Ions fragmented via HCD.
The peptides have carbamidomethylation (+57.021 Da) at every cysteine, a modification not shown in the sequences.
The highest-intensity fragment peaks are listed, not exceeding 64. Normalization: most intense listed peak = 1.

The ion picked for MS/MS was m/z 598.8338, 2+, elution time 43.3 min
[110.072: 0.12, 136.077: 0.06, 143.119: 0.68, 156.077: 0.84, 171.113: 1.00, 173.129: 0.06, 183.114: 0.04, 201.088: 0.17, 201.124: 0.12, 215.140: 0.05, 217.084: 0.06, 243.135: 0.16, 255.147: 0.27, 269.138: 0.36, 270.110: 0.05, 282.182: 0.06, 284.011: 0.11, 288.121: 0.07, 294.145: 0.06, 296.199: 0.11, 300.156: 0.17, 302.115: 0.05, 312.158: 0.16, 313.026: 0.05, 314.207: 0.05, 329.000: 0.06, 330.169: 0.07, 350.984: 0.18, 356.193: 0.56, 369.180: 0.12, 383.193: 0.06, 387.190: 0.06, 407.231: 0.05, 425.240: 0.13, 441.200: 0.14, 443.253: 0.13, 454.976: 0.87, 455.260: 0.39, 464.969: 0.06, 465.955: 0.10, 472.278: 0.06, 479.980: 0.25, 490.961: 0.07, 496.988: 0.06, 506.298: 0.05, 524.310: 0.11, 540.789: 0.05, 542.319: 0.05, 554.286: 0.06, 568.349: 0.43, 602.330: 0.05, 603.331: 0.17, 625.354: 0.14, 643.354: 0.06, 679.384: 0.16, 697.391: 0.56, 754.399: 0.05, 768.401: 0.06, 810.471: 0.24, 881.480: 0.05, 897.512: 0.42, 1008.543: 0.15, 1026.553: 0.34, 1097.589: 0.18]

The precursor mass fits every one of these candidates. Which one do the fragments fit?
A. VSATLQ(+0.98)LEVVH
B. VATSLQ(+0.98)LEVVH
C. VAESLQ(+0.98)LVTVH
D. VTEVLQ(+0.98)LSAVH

Answer: C
Count of matched b and y ions: 4 for A, 6 for B, 13 for C and 6 for D.

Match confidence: 0.99
Fragment assignments: 171.11 [b2], 156.08 [y1], 143.12 [a2], 356.19 [y3], 697.39 [y6], 568.35 [y5], 897.51 [y8], 455.26 [y4], 1026.55 [y9], 255.15 [y2], 810.47 [y7], 1097.59 [y10], 300.16 [b3], 201.09 [internal AE], 312.16 [internal ESL-H2O], 243.14 [internal LQ(+0.98)], 679.38 [y6-H2O], 1008.54 [y9-H2O], 443.25 [internal SLQ(+0.98)L], 201.12 [internal SL], 369.18 [b4-H2O], 110.07 [imm(H)], 296.20 [internal LVT-H2O], 288.12 [internal AES], 330.17 [internal ESL], 387.19 [b4], 173.13 [internal SL-CO], 217.08 [internal ES], 215.14 [internal LQ(+0.98)-CO], 270.11 [internal AES-H2O], 314.21 [internal LVT], 540.79 [y10-NH3 2+], 183.11 [internal SL-H2O]